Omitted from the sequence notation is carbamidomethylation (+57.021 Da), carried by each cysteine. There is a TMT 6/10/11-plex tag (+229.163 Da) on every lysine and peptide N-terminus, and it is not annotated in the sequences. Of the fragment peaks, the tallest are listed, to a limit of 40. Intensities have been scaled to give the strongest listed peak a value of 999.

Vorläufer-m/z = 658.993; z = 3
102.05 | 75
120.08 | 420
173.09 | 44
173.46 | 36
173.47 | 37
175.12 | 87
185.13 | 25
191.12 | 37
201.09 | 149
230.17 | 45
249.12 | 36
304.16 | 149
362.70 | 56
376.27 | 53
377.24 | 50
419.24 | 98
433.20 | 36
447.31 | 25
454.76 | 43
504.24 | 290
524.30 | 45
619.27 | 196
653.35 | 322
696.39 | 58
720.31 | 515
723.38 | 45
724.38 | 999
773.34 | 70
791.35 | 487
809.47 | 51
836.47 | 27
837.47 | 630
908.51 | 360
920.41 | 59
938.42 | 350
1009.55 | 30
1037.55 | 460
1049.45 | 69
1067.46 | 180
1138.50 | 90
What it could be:
1) FFEALAEFATDAEER, high, 99%
Formula: C87[13C]4H132N19[15N]O29 | Theoretical neutral mass: 1973.9574 Da | Intensity explained: 93% | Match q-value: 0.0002 | Species: Chaetomium thermophilum
Identified fragments:
102.05 | 75 "imm. E"
120.08 | 420 "imm. F"
173.09 | 44 "int(AT)"
173.46 | 36 "?"
173.47 | 37 "?"
175.12 | 87 "y1"
185.13 | 25 "int(AL)"
191.12 | 37 "?"
201.09 | 149 "int(EA)"
230.17 | 45 "cleaved tag"
249.12 | 36 "?"
304.16 | 149 "y2"
362.70 | 56 "?"
376.27 | 53 "?"
377.24 | 50 "b1"
419.24 | 98 "?"
433.20 | 36 "y3"
447.31 | 25 "?"
454.76 | 43 "?"
504.24 | 290 "y4"
524.30 | 45 "b2"
619.27 | 196 "y5"
653.35 | 322 "b3"
696.39 | 58 "a4"
720.31 | 515 "y6"
723.38 | 45 "?"
724.38 | 999 "b4"
773.34 | 70 "y7-H2O"
791.35 | 487 "y7"
809.47 | 51 "a5"
836.47 | 27 "?"
837.47 | 630 "b5"
908.51 | 360 "b6"
920.41 | 59 "y8-H2O"
938.42 | 350 "y8"
1009.55 | 30 "a7"
1037.55 | 460 "b7"
1049.45 | 69 "y9-H2O"
1067.46 | 180 "y9"
1138.50 | 90 "y10"

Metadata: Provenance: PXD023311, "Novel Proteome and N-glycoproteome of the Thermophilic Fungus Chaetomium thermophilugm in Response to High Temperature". The biological material was derived from Thermochaetoides thermophila. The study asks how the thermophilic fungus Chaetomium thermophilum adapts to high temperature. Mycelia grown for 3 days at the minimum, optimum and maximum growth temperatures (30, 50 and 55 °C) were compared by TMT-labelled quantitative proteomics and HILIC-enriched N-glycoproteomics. Conditions of this sample: strain: CGMCC 3.17990; material: mycelium; medium: CCM medium; time: 3 days growth; temperature: 30, 50 and 55 °C mixed in one TMT set; fraction: 10. Digestion: trypsin. Acquired on Q Exactive Plus with HCD.